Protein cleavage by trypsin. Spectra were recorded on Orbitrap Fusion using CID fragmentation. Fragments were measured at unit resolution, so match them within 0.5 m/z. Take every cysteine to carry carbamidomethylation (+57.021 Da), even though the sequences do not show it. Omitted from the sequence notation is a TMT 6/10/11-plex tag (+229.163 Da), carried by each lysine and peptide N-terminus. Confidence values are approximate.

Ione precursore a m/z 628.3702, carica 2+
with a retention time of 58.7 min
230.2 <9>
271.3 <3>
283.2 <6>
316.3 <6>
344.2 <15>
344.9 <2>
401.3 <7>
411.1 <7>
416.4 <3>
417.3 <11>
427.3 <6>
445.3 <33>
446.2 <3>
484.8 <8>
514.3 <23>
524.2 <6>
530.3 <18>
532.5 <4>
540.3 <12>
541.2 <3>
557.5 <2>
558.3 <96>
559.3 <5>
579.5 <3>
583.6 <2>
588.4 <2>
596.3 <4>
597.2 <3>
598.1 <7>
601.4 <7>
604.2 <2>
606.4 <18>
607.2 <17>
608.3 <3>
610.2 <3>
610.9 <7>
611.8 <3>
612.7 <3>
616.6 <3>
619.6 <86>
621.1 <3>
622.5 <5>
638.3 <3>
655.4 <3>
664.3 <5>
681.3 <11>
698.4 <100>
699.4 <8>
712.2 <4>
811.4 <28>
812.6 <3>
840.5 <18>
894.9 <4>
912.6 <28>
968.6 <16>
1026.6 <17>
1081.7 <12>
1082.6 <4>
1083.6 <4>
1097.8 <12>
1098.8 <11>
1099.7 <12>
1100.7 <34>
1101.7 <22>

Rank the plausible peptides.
{"NTLPGQQLR": "99%"}

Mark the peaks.
416.4 y3 +QLR | 601.4 y5 +GQ | 698.4 y6 +P | 811.4 y7 +L | 912.6 y8 +T | 344.2 b1 +N | 445.3 b2 +T | 558.3 b3 +L | 655.4 b4 +P | 840.5 b6 +GQ | 968.6 b7 +Q | 1081.7 b8 +L | 271.3 y2-NH3 | 681.3 y6-NH3 | 427.3 b2-H2O | 540.3 b3-H2O | 638.3 b4-NH3 | 316.3 a1 | 417.3 a2 | 530.3 a3 | 619.6 p-H2O++ | 446.2 b2 isotope | 541.2 b3-H2O isotope | 559.3 b3 isotope | 699.4 y6 isotope | 1082.6 b8 isotope

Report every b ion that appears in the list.
b1, b2, b3, b4, b6, b7 and b8.

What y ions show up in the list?
y3, y5, y6, y7 and y8.

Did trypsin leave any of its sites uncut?
None were missed.